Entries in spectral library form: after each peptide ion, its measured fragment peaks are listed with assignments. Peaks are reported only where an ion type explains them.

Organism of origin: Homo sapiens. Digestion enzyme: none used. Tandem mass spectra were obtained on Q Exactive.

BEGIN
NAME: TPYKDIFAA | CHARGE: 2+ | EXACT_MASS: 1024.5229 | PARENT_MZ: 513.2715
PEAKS
120.0807, 1000 "F immonium";
136.0756, 606 "Y immonium";
161.0919, 390 "y2";
171.1126, 186 "a2";
199.1073, 140 "b2";
490.2679, 122 "b4";
587.2797, 82 "b5-H2O";
664.3730, 98 "y6";
690.3809, 270 "a6";
700.3668, 106 "b6-H2O";
718.3785, 366 "b6";
764.3998, 196 "PYKDIF internal";
827.4357, 156 "y7";
865.4438, 499 "b7";
908.4873, 388 "a8";
924.4843, 281 "y8";
936.4817, 81 "b8"
END
Confidence in the match: almost certain

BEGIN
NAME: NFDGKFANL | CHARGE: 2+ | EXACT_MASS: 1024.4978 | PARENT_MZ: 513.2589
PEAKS
120.0810, 738 "F immonium";
132.1020, 116 "y1";
186.1243, 49 "GK internal";
219.1131, 38 "FA internal";
229.1180, 76 "y2-NH3";
234.1236, 1000 "a2";
235.1088, 40 "FD-CO internal";
245.0921, 96 "b2-NH3";
246.1445, 94 "y2";
262.1188, 154 "b2";
263.1039, 72 "FD internal";
301.1512, 66 "DGK internal";
404.2302, 65 "GKFA internal";
448.2184, 221 "FDGK internal";
464.2528, 51 "y4";
632.3412, 97 "y6-NH3";
649.3668, 314 "y6";
709.3290, 48 "b6";
747.3655, 164 "y7-NH3";
764.3954, 685 "y7";
780.3777, 104 "b7";
894.4161, 65 "b8";
911.4661, 61 "y8"
END
Confidence in the match: almost certain